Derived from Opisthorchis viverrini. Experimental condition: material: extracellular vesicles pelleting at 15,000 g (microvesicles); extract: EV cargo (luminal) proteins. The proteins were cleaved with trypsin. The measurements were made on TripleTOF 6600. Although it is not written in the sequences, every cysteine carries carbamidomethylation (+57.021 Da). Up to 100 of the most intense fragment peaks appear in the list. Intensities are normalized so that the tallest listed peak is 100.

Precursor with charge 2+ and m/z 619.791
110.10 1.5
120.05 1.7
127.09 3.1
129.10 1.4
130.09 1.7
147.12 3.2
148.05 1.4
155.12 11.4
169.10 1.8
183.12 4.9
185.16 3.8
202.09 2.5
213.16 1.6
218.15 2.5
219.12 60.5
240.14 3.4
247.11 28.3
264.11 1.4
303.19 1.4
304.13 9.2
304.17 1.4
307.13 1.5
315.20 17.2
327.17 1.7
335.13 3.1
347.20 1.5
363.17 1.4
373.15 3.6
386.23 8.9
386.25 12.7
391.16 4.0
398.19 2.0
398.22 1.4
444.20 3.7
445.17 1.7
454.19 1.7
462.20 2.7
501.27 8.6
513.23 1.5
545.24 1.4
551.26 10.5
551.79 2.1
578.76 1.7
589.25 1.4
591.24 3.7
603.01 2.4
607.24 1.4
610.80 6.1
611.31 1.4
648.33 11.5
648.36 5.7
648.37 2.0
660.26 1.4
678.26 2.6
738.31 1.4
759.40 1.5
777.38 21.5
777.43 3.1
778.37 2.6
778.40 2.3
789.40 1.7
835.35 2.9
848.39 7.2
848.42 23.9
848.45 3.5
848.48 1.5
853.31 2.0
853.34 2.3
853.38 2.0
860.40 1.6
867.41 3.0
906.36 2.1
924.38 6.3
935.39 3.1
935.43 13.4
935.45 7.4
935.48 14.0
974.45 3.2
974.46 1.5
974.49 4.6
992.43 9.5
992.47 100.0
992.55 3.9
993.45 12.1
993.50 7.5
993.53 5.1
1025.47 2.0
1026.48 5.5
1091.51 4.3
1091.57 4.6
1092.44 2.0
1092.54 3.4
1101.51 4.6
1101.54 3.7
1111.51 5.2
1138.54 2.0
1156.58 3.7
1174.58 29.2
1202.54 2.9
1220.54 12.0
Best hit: M(+15.99)VGSAEFDAPAK - confident, 99%
Modified residues: oxidation on M1; Theoretical neutral mass: 1237.5649 Da; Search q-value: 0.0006; Taxon: Opisthorchis viverrini; Neutral mass: 1237.567 Da; Residues the ladder does not order: M1-V2
Identified fragments:
- a1+, 120.05
- y1-H2O+, 129.10
- y1+, 147.12
- b2-CH4SO+, 183.12
- y2+, 218.15
- a2+, 219.12
- b3-CH4SO+, 240.14
- b2+, 247.11
- b3+, 304.13
- y3+, 315.20
- b4-CH4SO+, 327.17
- a4+, 363.17
- b4-H2O+, 373.15
- b4+, 391.16
- b5-H2O+, 444.20
- b5+, 462.20
- y5+, 501.27
- b6+, 591.24
- precursor-H2O++, 610.80
- y6+, 648.33
- b7+, 738.31
- y7+, 777.38
- y8+, 848.42
- b8+, 853.34
- b9-H2O+, 906.36
- b9+, 924.38
- y9+, 935.45
- y10-H2O+, 974.46
- y10+, 992.47
- b11+, 1092.44